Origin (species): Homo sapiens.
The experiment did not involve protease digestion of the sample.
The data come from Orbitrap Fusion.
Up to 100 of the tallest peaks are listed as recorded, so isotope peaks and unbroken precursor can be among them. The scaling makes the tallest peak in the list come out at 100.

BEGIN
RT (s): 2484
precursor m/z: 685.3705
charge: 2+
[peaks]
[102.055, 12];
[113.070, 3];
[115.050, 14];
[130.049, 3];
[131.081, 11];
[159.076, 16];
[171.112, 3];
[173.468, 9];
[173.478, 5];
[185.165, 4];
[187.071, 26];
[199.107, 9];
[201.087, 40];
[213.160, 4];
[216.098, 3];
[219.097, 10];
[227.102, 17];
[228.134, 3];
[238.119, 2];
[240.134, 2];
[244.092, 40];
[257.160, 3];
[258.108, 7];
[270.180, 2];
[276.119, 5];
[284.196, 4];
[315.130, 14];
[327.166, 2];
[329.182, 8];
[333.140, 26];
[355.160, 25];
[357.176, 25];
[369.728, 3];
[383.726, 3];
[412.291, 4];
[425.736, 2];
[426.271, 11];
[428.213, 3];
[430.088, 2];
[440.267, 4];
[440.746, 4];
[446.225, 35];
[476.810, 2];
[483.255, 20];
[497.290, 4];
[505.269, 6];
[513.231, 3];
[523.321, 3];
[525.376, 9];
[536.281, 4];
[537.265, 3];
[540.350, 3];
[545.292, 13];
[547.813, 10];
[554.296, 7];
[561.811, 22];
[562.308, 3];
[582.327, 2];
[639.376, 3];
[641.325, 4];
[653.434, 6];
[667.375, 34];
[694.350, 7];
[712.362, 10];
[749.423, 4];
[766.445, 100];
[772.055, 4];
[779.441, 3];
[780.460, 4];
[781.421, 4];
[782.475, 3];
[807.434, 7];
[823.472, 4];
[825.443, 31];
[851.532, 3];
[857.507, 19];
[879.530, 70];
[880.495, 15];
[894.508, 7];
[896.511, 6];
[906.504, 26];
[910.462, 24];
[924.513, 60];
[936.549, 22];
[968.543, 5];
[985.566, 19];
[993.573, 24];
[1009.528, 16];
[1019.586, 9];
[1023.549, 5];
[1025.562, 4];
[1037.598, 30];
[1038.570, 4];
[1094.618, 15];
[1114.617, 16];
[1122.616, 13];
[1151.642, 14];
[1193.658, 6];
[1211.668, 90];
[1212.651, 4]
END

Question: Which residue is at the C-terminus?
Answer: Alanine, i.e. A.

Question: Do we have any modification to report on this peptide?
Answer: None to report.

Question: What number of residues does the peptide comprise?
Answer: Number of residues: 14.

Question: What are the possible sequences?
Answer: GTPEQKALVIGGEA (99%)

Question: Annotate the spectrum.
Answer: imm(E) (102.055), int. GG (115.050), a2+ (131.081), b2+ (159.076), int. IG (171.112), int. LV-CO (185.165), int. GE (187.071), int. TP (199.107), y2-H2O+ (201.087), int. LV (213.160), y2+ (219.097), int. PE (227.102), a3+ (228.134), b3-H2O+ (238.119), int. GGE (244.092), int. QK (257.160), y3-H2O+ (258.108), int. VIG (270.180), y3+ (276.119), int. ALV (284.196), y4-H2O+ (315.130), y4+ (333.140), int. PEQ (355.160), int. IGGE (357.176), int. KALV (412.291), y5-H2O+ (428.213), y5+ (446.225), int. PEQK (483.255), b5+ (513.231), y6+ (545.292), b11++ (547.813), int. PEQKA (554.296), b6+ (641.325), int. PEQKAL (667.375), b7-H2O+ (694.350), b7+ (712.362), b8-H2O+ (807.434), b8+ (825.443), y9+ (857.507), b9-H2O+ (906.504), b9+ (924.513), y10-NH3+ (968.543), y10+ (985.566), b10-H2O+ (1019.586), b10+ (1037.598), b11+ (1094.618), y11+ (1114.617), b12+ (1151.642), y12-H2O+ (1193.658), y12+ (1211.668)

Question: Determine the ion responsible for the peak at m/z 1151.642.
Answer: m/z 1151.642: b12+, the first 12 residues (GTPEQKALVIGG), charge 1+.

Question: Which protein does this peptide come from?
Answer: Beta-hexosaminidase subunit alpha (HEXA, P06865), residues 444 to 457.

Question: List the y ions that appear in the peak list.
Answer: y2, y3, y4, y5, y6, y9, y10, y11 and y12.